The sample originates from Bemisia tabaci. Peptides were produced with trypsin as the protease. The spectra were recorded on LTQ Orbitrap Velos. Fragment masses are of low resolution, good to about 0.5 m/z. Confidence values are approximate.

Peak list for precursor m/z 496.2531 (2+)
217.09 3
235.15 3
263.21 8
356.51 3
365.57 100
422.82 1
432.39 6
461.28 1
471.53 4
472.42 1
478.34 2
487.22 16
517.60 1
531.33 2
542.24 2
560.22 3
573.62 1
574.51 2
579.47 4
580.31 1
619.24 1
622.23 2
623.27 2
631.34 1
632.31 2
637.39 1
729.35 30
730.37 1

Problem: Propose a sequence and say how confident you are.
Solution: FDPTVWAR, confident, 99%

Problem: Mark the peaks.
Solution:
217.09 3 unassigned
235.15 3 a2
263.21 8 b2
356.51 3 unassigned
365.57 100 y6^2+
422.82 1 unassigned
432.39 6 y3
461.28 1 unassigned
471.53 4 unassigned
472.42 1 unassigned
478.34 2 unassigned
487.22 16 precursor-18^2+
517.60 1 unassigned
531.33 2 unassigned
542.24 2 unassigned
560.22 3 b5
573.62 1 unassigned
574.51 2 unassigned
579.47 4 unassigned
580.31 1 unassigned
619.24 1 unassigned
622.23 2 unassigned
623.27 2 unassigned
631.34 1 unassigned
632.31 2 unassigned
637.39 1 unassigned
729.35 30 y6
730.37 1 y6 M+1

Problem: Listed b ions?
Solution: b2 and b5.